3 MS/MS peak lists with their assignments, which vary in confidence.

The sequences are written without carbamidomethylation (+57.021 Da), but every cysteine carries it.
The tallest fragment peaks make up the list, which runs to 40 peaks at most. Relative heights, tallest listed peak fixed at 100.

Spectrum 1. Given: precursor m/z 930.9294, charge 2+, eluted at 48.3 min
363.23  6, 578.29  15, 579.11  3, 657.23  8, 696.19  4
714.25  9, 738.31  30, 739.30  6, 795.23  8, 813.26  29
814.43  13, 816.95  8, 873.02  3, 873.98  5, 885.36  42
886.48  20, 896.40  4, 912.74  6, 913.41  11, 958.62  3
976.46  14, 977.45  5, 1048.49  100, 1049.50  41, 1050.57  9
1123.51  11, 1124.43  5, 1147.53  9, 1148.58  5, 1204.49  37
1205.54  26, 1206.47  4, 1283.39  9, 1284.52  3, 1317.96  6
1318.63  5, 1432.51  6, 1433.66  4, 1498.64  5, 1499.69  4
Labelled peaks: nothing assigned
Match: unassigned

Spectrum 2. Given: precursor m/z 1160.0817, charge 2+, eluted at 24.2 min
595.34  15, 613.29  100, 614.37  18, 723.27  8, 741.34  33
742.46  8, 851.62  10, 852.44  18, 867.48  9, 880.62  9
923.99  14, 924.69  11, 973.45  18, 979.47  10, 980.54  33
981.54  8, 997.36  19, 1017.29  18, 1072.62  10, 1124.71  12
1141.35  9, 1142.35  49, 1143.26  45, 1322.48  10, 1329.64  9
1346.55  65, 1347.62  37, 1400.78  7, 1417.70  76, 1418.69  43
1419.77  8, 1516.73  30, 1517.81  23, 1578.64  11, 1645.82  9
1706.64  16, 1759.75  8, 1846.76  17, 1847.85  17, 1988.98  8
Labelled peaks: nothing assigned
Match: not identified

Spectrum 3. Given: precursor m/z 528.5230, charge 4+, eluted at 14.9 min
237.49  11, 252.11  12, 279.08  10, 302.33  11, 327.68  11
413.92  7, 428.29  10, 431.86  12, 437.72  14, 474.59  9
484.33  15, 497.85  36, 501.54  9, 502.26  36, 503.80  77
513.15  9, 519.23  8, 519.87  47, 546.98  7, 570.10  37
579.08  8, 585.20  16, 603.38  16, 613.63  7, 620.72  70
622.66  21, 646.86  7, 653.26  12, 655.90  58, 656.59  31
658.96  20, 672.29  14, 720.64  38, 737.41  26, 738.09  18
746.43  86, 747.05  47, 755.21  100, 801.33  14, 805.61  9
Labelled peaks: nothing assigned
Match: unassigned

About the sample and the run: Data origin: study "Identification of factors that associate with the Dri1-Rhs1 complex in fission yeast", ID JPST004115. Affinity co-purification of the Dri1-Rhs1 complex versus mock purification; LC-MS/MS on an LTQ Orbitrap. Sample conditions: organism: Schizosaccharomyces pombe; treatment: Dri1-Rhs1 complex pull-down. enzyme=trypsin. Instrument and fragmentation method: LTQ Orbitrap, CID. The fragment scans are low resolution (about ±0.5 m/z).